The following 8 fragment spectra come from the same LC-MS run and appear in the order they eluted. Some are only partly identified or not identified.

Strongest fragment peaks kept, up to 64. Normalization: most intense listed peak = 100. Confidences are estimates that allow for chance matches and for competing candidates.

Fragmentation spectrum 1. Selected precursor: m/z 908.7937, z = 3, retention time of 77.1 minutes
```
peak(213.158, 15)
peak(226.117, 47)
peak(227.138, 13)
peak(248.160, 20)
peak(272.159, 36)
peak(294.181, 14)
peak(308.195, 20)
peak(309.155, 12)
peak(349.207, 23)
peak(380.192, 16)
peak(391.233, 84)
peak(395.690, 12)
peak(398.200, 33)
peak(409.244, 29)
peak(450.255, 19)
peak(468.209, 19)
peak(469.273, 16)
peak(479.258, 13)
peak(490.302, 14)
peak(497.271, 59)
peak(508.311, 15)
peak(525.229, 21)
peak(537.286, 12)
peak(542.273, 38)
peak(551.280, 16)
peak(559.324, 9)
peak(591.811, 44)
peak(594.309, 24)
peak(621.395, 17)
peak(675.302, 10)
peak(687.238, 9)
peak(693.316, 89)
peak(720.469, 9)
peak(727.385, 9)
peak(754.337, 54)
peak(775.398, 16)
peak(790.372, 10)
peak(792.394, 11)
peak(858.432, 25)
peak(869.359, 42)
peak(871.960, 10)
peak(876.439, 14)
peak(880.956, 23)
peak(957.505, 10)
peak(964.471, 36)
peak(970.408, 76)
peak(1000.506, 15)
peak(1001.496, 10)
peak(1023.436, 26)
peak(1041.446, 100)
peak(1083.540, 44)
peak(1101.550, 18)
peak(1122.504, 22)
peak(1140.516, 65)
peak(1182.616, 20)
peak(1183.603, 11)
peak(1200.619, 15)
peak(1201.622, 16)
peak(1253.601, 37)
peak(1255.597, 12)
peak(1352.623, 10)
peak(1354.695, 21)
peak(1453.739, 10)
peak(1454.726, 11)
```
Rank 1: TAVPGAPDSPAPPLTVIVATDC[+57.0215]GSTTTK (99%)
Precursor error: -3.5 ppm; Matched intensity: 57%; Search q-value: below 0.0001
Matched peaks:
```
peak(213.158, 15) [int VI]
peak(226.117, 47) [int PGA]
peak(227.138, 13) [none]
peak(248.160, 20) [y2]
peak(272.159, 36) [b3]
peak(294.181, 14) [none]
peak(308.195, 20) [int PPL]
peak(309.155, 12) [none]
peak(349.207, 23) [y3]
peak(380.192, 16) [none]
peak(391.233, 84) [none]
peak(395.690, 12) [none]
peak(398.200, 33) [none]
peak(409.244, 29) [int PPLT]
peak(450.255, 19) [y4]
peak(468.209, 19) [int PDSPA]
peak(469.273, 16) [a6]
peak(479.258, 13) [b6-H2O]
peak(490.302, 14) [none]
peak(497.271, 59) [b6]
peak(508.311, 15) [int PPLTV]
peak(525.229, 21) [int PGAPDS]
peak(537.286, 12) [y5]
peak(542.273, 38) [none]
peak(551.280, 16) [none]
peak(559.324, 9) [none]
peak(591.811, 44) [none]
peak(594.309, 24) [y6]
peak(621.395, 17) [int PPLTVI]
peak(675.302, 10) [none]
peak(687.238, 9) [none]
peak(693.316, 89) [none]
peak(720.469, 9) [none]
peak(727.385, 9) [none]
peak(754.337, 54) [y7]
peak(775.398, 16) [y15-NH3++]
peak(790.372, 10) [none]
peak(792.394, 11) [none]
peak(858.432, 25) [none]
peak(869.359, 42) [y8]
peak(871.960, 10) [none]
peak(876.439, 14) [none]
peak(880.956, 23) [y17++]
peak(957.505, 10) [none]
peak(964.471, 36) [b11]
peak(970.408, 76) [y9]
peak(1000.506, 15) [none]
peak(1001.496, 10) [none]
peak(1023.436, 26) [y10-H2O]
peak(1041.446, 100) [y10]
peak(1083.540, 44) [none]
peak(1101.550, 18) [none]
peak(1122.504, 22) [y11-H2O]
peak(1140.516, 65) [y11]
peak(1182.616, 20) [none]
peak(1183.603, 11) [none]
peak(1200.619, 15) [none]
peak(1201.622, 16) [none]
peak(1253.601, 37) [y12]
peak(1255.597, 12) [none]
peak(1352.623, 10) [none]
peak(1354.695, 21) [b15-H2O]
peak(1453.739, 10) [none]
peak(1454.726, 11) [none]
```

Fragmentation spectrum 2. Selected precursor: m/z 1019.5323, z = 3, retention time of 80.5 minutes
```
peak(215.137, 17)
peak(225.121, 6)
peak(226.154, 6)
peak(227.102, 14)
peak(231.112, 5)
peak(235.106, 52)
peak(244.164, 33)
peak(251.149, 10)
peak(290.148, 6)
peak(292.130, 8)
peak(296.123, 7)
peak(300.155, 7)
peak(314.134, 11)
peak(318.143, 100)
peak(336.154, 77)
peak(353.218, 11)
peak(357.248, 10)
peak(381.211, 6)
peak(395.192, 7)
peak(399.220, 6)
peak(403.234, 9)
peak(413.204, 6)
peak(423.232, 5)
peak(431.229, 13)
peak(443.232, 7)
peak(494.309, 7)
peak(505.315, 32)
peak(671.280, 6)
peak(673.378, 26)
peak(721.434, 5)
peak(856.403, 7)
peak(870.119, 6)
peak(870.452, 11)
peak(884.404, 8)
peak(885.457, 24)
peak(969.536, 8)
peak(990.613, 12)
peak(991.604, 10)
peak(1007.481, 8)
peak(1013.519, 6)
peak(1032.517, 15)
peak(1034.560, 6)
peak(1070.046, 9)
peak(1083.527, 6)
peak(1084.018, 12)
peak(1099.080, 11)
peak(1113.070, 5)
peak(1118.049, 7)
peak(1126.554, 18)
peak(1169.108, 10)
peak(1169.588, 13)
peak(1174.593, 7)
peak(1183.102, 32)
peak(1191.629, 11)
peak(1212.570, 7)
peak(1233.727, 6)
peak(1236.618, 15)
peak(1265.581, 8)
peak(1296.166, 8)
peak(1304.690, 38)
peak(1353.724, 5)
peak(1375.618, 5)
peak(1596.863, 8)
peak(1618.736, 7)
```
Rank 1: SFTLPESVEEGGVKAEYKDGVLNLHLPK (90%)
Precursor error: -3.8 ppm; Matched intensity: 57%; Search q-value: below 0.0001
Matched peaks:
```
peak(215.137, 17) [int TL]
peak(225.121, 6) [none]
peak(226.154, 6) [y2-H2O]
peak(227.102, 14) [int PE]
peak(231.112, 5) [none]
peak(235.106, 52) [b2]
peak(244.164, 33) [y2]
peak(251.149, 10) [int LH]
peak(290.148, 6) [none]
peak(292.130, 8) [none]
peak(296.123, 7) [int PES-H2O]
peak(300.155, 7) [none]
peak(314.134, 11) [int PES]
peak(318.143, 100) [b3-H2O]
peak(336.154, 77) [b3]
peak(353.218, 11) [none]
peak(357.248, 10) [y3]
peak(381.211, 6) [none]
peak(395.192, 7) [none]
peak(399.220, 6) [none]
peak(403.234, 9) [none]
peak(413.204, 6) [int PESV]
peak(423.232, 5) [none]
peak(431.229, 13) [b4-H2O]
peak(443.232, 7) [none]
peak(494.309, 7) [y4]
peak(505.315, 32) [none]
peak(671.280, 6) [int PESVEE]
peak(673.378, 26) [none]
peak(721.434, 5) [y6]
peak(856.403, 7) [none]
peak(870.119, 6) [none]
peak(870.452, 11) [none]
peak(884.404, 8) [none]
peak(885.457, 24) [none]
peak(969.536, 8) [y18++]
peak(990.613, 12) [y9]
peak(991.604, 10) [none]
peak(1007.481, 8) [none]
peak(1013.519, 6) [p-H2O+++]
peak(1032.517, 15) [none]
peak(1034.560, 6) [none]
peak(1070.046, 9) [none]
peak(1083.527, 6) [none]
peak(1084.018, 12) [none]
peak(1099.080, 11) [none]
peak(1113.070, 5) [none]
peak(1118.049, 7) [none]
peak(1126.554, 18) [none]
peak(1169.108, 10) [none]
peak(1169.588, 13) [none]
peak(1174.593, 7) [none]
peak(1183.102, 32) [y22-NH3++]
peak(1191.629, 11) [y22++]
peak(1212.570, 7) [none]
peak(1233.727, 6) [y11]
peak(1236.618, 15) [none]
peak(1265.581, 8) [none]
peak(1296.166, 8) [y24-NH3++]
peak(1304.690, 38) [y24++]
peak(1353.724, 5) [none]
peak(1375.618, 5) [none]
peak(1596.863, 8) [y14]
peak(1618.736, 7) [none]
```
Likely also present: EIGVMPEHPGPPPENNQGFFPDHLFTR (3+, m/z 1020.48): 300.155 -> b3, 399.220 -> b4, 423.232 -> y3, 673.378 -> y5, 885.457 -> y7, 1032.517 -> y8, 1236.618 -> y10

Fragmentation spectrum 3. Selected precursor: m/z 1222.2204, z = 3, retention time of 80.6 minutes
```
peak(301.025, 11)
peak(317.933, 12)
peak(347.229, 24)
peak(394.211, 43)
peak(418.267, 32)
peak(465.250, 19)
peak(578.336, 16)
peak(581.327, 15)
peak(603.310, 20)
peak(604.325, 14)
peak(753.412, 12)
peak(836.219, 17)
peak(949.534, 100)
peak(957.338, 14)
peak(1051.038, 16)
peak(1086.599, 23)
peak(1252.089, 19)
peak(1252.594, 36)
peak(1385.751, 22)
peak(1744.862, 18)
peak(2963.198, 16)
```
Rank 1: FVFASSC[+57.0215]SNYGAAGNQMQTEEGELHPVTAYAISK (90%)
Precursor error: -5.9 ppm; Matched intensity: 66%; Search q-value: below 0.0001
Matched peaks:
```
peak(301.025, 11) [none]
peak(317.933, 12) [none]
peak(347.229, 24) [y3]
peak(394.211, 43) [b3]
peak(418.267, 32) [y4]
peak(465.250, 19) [b4]
peak(578.336, 16) [none]
peak(581.327, 15) [y5]
peak(603.310, 20) [int PVTAYA]
peak(604.325, 14) [none]
peak(753.412, 12) [y7]
peak(836.219, 17) [none]
peak(949.534, 100) [y9]
peak(957.338, 14) [none]
peak(1051.038, 16) [none]
peak(1086.599, 23) [y10]
peak(1252.089, 19) [none]
peak(1252.594, 36) [none]
peak(1385.751, 22) [y13]
peak(1744.862, 18) [y16]
peak(2963.198, 16) [none]
```

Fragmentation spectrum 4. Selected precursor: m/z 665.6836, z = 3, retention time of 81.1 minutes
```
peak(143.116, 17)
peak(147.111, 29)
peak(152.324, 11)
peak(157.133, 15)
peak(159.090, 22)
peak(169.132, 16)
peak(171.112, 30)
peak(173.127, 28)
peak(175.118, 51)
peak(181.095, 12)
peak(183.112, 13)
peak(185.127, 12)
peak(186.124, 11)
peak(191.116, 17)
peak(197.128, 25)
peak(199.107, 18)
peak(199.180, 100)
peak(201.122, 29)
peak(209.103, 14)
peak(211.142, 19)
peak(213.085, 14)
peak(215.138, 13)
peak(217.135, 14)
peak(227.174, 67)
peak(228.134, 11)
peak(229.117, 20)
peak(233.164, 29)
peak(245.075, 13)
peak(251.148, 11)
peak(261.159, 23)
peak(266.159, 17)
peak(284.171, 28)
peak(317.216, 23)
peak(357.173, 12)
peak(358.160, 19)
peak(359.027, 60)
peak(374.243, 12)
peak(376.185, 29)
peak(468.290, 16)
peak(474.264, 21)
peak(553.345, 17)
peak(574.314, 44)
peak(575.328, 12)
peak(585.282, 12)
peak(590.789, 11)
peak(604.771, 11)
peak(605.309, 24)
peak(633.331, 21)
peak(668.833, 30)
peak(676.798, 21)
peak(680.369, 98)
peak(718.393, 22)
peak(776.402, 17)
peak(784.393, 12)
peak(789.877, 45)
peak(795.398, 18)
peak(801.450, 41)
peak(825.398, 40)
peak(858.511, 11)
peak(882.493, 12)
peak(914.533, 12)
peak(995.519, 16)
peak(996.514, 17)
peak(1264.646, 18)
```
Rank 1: ILFLDEPTASLDPDIAHK (99%)
Precursor error: -3.5 ppm; Matched intensity: 33%; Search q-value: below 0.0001
Matched peaks:
```
peak(143.116, 17) [none]
peak(147.111, 29) [y1]
peak(152.324, 11) [none]
peak(157.133, 15) [none]
peak(159.090, 22) [none]
peak(169.132, 16) [none]
peak(171.112, 30) [none]
peak(173.127, 28) [none]
peak(175.118, 51) [none]
peak(181.095, 12) [none]
peak(183.112, 13) [none]
peak(185.127, 12) [none]
peak(186.124, 11) [none]
peak(191.116, 17) [none]
peak(197.128, 25) [none]
peak(199.107, 18) [none]
peak(199.180, 100) [a2]
peak(201.122, 29) [none]
peak(209.103, 14) [none]
peak(211.142, 19) [none]
peak(213.085, 14) [none]
peak(215.138, 13) [none]
peak(217.135, 14) [none]
peak(227.174, 67) [b2]
peak(228.134, 11) [none]
peak(229.117, 20) [none]
peak(233.164, 29) [none]
peak(245.075, 13) [none]
peak(251.148, 11) [none]
peak(261.159, 23) [none]
peak(266.159, 17) [y2-H2O]
peak(284.171, 28) [y2]
peak(317.216, 23) [none]
peak(357.173, 12) [int PTAS]
peak(358.160, 19) [int LDE]
peak(359.027, 60) [none]
peak(374.243, 12) [b3]
peak(376.185, 29) [int FLD]
peak(468.290, 16) [y4]
peak(474.264, 21) [none]
peak(553.345, 17) [none]
peak(574.314, 44) [none]
peak(575.328, 12) [none]
peak(585.282, 12) [int PTASLD]
peak(590.789, 11) [none]
peak(604.771, 11) [none]
peak(605.309, 24) [none]
peak(633.331, 21) [none]
peak(668.833, 30) [none]
peak(676.798, 21) [none]
peak(680.369, 98) [y6]
peak(718.393, 22) [none]
peak(776.402, 17) [none]
peak(784.393, 12) [none]
peak(789.877, 45) [none]
peak(795.398, 18) [y7]
peak(801.450, 41) [none]
peak(825.398, 40) [none]
peak(858.511, 11) [none]
peak(882.493, 12) [none]
peak(914.533, 12) [none]
peak(995.519, 16) [y9]
peak(996.514, 17) [y9 13C]
peak(1264.646, 18) [y12]
```

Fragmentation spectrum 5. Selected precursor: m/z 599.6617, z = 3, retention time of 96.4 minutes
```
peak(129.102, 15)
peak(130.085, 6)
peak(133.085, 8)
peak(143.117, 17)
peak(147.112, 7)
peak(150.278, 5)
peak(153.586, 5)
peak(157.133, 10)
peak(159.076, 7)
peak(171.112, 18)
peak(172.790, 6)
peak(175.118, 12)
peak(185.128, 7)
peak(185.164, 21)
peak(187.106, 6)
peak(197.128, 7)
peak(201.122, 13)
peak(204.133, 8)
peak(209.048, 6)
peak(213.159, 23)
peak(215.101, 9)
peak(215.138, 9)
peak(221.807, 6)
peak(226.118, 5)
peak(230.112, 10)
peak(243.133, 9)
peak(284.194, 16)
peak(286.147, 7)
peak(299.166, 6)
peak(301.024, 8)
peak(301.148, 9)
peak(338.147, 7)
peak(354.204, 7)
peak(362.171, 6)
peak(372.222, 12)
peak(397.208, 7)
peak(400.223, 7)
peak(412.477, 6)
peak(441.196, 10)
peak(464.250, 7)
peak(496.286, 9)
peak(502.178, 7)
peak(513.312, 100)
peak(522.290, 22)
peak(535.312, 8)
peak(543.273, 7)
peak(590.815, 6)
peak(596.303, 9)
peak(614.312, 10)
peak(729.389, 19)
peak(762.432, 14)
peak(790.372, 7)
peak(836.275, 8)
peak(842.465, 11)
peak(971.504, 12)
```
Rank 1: VDVTQAVLEITDPIQR (99%)
Precursor error: -2.6 ppm; Matched intensity: 39%; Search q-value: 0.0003
Matched peaks:
```
peak(129.102, 15) [none]
peak(130.085, 6) [none]
peak(133.085, 8) [none]
peak(143.117, 17) [none]
peak(147.112, 7) [none]
peak(150.278, 5) [none]
peak(153.586, 5) [none]
peak(157.133, 10) [none]
peak(159.076, 7) [none]
peak(171.112, 18) [none]
peak(172.790, 6) [none]
peak(175.118, 12) [y1]
peak(185.128, 7) [none]
peak(185.164, 21) [none]
peak(187.106, 6) [a2]
peak(197.128, 7) [none]
peak(201.122, 13) [none]
peak(204.133, 8) [none]
peak(209.048, 6) [none]
peak(213.159, 23) [none]
peak(215.101, 9) [b2]
peak(215.138, 9) [none]
peak(221.807, 6) [none]
peak(226.118, 5) [none]
peak(230.112, 10) [none]
peak(243.133, 9) [none]
peak(284.194, 16) [int AVL]
peak(286.147, 7) [y2-NH3]
peak(299.166, 6) [none]
peak(301.024, 8) [none]
peak(301.148, 9) [int TQA]
peak(338.147, 7) [none]
peak(354.204, 7) [none]
peak(362.171, 6) [none]
peak(372.222, 12) [none]
peak(397.208, 7) [b4-H2O]
peak(400.223, 7) [none]
peak(412.477, 6) [none]
peak(441.196, 10) [none]
peak(464.250, 7) [none]
peak(496.286, 9) [y4-NH3]
peak(502.178, 7) [none]
peak(513.312, 100) [y4]
peak(522.290, 22) [none]
peak(535.312, 8) [none]
peak(543.273, 7) [b5]
peak(590.815, 6) [none]
peak(596.303, 9) [b6-H2O]
peak(614.312, 10) [b6]
peak(729.389, 19) [y6]
peak(762.432, 14) [none]
peak(790.372, 7) [none]
peak(836.275, 8) [none]
peak(842.465, 11) [y7]
peak(971.504, 12) [y8]
```

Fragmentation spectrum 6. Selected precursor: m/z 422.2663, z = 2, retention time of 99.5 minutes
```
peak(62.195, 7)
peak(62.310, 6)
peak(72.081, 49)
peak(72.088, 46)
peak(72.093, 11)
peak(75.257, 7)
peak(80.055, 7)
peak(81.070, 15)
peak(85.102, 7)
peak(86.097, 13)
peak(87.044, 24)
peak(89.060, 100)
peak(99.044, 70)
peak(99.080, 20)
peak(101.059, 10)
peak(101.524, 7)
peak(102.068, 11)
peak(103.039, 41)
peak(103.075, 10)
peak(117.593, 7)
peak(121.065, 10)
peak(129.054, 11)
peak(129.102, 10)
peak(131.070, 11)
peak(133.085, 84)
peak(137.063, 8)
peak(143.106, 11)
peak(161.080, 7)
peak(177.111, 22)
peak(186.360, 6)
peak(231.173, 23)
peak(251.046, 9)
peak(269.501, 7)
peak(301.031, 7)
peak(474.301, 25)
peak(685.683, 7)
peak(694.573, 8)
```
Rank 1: KVGDAILK (60%); else other (40%)
Matched peaks:
```
peak(62.195, 7) [none]
peak(62.310, 6) [none]
peak(72.081, 49) [Imm-V]
peak(72.088, 46) [none]
peak(72.093, 11) [none]
peak(75.257, 7) [none]
peak(80.055, 7) [none]
peak(81.070, 15) [none]
peak(85.102, 7) [none]
peak(86.097, 13) [Imm-L/I]
peak(87.044, 24) [none]
peak(89.060, 100) [none]
peak(99.044, 70) [none]
peak(99.080, 20) [none]
peak(101.059, 10) [none]
peak(101.524, 7) [none]
peak(102.068, 11) [none]
peak(103.039, 41) [none]
peak(103.075, 10) [none]
peak(117.593, 7) [none]
peak(121.065, 10) [none]
peak(129.054, 11) [none]
peak(129.102, 10) [y1-H2O]
peak(131.070, 11) [none]
peak(133.085, 84) [none]
peak(137.063, 8) [none]
peak(143.106, 11) [none]
peak(161.080, 7) [none]
peak(177.111, 22) [none]
peak(186.360, 6) [none]
peak(231.173, 23) [none]
peak(251.046, 9) [none]
peak(269.501, 7) [none]
peak(301.031, 7) [none]
peak(474.301, 25) [none]
peak(685.683, 7) [none]
peak(694.573, 8) [none]
```

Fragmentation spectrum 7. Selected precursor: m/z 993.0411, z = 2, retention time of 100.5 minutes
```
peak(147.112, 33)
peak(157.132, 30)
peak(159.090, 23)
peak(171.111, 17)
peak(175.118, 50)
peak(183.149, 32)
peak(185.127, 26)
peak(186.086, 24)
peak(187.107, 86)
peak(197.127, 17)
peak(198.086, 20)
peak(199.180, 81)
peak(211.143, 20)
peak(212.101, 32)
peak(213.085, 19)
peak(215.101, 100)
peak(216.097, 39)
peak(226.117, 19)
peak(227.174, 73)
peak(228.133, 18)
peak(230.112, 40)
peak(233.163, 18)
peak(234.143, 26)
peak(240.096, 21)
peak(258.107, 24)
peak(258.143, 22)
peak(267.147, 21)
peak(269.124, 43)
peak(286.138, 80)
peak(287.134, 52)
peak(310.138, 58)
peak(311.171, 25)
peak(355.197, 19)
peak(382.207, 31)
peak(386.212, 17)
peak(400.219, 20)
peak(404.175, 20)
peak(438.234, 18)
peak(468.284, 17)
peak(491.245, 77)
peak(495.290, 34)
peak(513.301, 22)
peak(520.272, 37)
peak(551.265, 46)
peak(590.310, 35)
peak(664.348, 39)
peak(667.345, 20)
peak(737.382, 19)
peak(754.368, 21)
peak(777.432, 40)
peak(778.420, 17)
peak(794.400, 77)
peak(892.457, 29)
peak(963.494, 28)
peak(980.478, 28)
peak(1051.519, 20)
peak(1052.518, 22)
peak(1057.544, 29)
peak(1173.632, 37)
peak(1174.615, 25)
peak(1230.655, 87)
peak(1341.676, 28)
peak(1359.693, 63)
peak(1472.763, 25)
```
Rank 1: LIANTIEGPLADLLSTESK (99%)
Precursor error: -2.6 ppm; Matched intensity: 35%; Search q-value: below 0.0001
Matched peaks:
```
peak(147.112, 33) [y1]
peak(157.132, 30) [none]
peak(159.090, 23) [none]
peak(171.111, 17) [none]
peak(175.118, 50) [none]
peak(183.149, 32) [none]
peak(185.127, 26) [none]
peak(186.086, 24) [none]
peak(187.107, 86) [none]
peak(197.127, 17) [none]
peak(198.086, 20) [none]
peak(199.180, 81) [a2]
peak(211.143, 20) [none]
peak(212.101, 32) [none]
peak(213.085, 19) [none]
peak(215.101, 100) [none]
peak(216.097, 39) [none]
peak(226.117, 19) [none]
peak(227.174, 73) [b2]
peak(228.133, 18) [none]
peak(230.112, 40) [none]
peak(233.163, 18) [none]
peak(234.143, 26) [y2]
peak(240.096, 21) [none]
peak(258.107, 24) [none]
peak(258.143, 22) [none]
peak(267.147, 21) [none]
peak(269.124, 43) [int ANT-H2O]
peak(286.138, 80) [none]
peak(287.134, 52) [int ANT]
peak(310.138, 58) [none]
peak(311.171, 25) [none]
peak(355.197, 19) [none]
peak(382.207, 31) [none]
peak(386.212, 17) [none]
peak(400.219, 20) [int IANT]
peak(404.175, 20) [none]
peak(438.234, 18) [none]
peak(468.284, 17) [none]
peak(491.245, 77) [none]
peak(495.290, 34) [b5-H2O]
peak(513.301, 22) [b5]
peak(520.272, 37) [none]
peak(551.265, 46) [y5]
peak(590.310, 35) [none]
peak(664.348, 39) [y6]
peak(667.345, 20) [none]
peak(737.382, 19) [none]
peak(754.368, 21) [none]
peak(777.432, 40) [y7]
peak(778.420, 17) [none]
peak(794.400, 77) [none]
peak(892.457, 29) [y8]
peak(963.494, 28) [y9]
peak(980.478, 28) [none]
peak(1051.519, 20) [none]
peak(1052.518, 22) [none]
peak(1057.544, 29) [none]
peak(1173.632, 37) [y11]
peak(1174.615, 25) [none]
peak(1230.655, 87) [y12]
peak(1341.676, 28) [y13-H2O]
peak(1359.693, 63) [y13]
peak(1472.763, 25) [none]
```

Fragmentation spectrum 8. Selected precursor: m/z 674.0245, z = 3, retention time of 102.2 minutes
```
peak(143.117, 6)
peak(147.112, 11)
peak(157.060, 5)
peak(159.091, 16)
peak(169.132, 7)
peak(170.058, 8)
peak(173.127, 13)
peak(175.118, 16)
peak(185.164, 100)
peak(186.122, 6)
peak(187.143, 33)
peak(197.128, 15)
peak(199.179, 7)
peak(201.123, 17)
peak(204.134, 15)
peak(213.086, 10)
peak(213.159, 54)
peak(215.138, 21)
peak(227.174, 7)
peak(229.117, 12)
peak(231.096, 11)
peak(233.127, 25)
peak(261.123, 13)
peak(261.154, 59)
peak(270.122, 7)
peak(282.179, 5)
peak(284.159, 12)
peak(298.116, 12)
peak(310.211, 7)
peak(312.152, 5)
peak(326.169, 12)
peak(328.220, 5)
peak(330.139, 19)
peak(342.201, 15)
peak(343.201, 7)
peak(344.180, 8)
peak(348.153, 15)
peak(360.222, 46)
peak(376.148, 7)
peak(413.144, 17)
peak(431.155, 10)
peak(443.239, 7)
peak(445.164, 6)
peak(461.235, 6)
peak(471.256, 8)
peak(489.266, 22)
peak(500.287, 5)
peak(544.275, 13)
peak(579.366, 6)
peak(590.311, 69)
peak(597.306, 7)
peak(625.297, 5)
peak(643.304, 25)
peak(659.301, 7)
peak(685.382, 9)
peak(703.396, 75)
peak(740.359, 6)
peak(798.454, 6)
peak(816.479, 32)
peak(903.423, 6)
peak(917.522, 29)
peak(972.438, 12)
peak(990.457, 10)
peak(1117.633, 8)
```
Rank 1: LVEWDPYSLTILTEVGGK (99%)
Precursor error: -2.4 ppm; Matched intensity: 85%; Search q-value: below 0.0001
Matched peaks:
```
peak(143.117, 6) [none]
peak(147.112, 11) [y1]
peak(157.060, 5) [none]
peak(159.091, 16) [Imm-W]
peak(169.132, 7) [none]
peak(170.058, 8) [none]
peak(173.127, 13) [int SL-CO]
peak(175.118, 16) [none]
peak(185.164, 100) [a2]
peak(186.122, 6) [y2-H2O]
peak(187.143, 33) [int LT-CO]
peak(197.128, 15) [int LT-H2O]
peak(199.179, 7) [int IL-CO]
peak(201.123, 17) [int SL]
peak(204.134, 15) [y2]
peak(213.086, 10) [int DP]
peak(213.159, 54) [b2]
peak(215.138, 21) [int LT]
peak(227.174, 7) [int IL]
peak(229.117, 12) [int VE]
peak(231.096, 11) [int TE]
peak(233.127, 25) [int PY-CO]
peak(261.123, 13) [int PY]
peak(261.154, 59) [y3]
peak(270.122, 7) [none]
peak(282.179, 5) [none]
peak(284.159, 12) [none]
peak(298.116, 12) [none]
peak(310.211, 7) [int LTI-H2O]
peak(312.152, 5) [none]
peak(326.169, 12) [int LTE-H2O]
peak(328.220, 5) [int LTI]
peak(330.139, 19) [none]
peak(342.201, 15) [b3]
peak(343.201, 7) [y4-NH3]
peak(344.180, 8) [int LTE]
peak(348.153, 15) [int PYS]
peak(360.222, 46) [y4]
peak(376.148, 7) [int DPY]
peak(413.144, 17) [int EWD-H2O]
peak(431.155, 10) [int EWD]
peak(443.239, 7) [none]
peak(445.164, 6) [none]
peak(461.235, 6) [int PYSL]
peak(471.256, 8) [y5-H2O]
peak(489.266, 22) [y5]
peak(500.287, 5) [none]
peak(544.275, 13) [none]
peak(579.366, 6) [none]
peak(590.311, 69) [y6]
peak(597.306, 7) [none]
peak(625.297, 5) [b5-H2O]
peak(643.304, 25) [b5]
peak(659.301, 7) [none]
peak(685.382, 9) [y7-H2O]
peak(703.396, 75) [y7]
peak(740.359, 6) [b6]
peak(798.454, 6) [none]
peak(816.479, 32) [y8]
peak(903.423, 6) [b7]
peak(917.522, 29) [y9]
peak(972.438, 12) [b8-H2O]
peak(990.457, 10) [b8]
peak(1117.633, 8) [y11]
```

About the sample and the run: The analysed material came from Nitrospira moscoviensis. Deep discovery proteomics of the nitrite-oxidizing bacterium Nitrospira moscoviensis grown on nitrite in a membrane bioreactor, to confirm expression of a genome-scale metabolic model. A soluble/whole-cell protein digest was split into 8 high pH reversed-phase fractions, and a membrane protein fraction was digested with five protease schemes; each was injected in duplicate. Digestion enzyme: trypsin. Acquired on Q Exactive.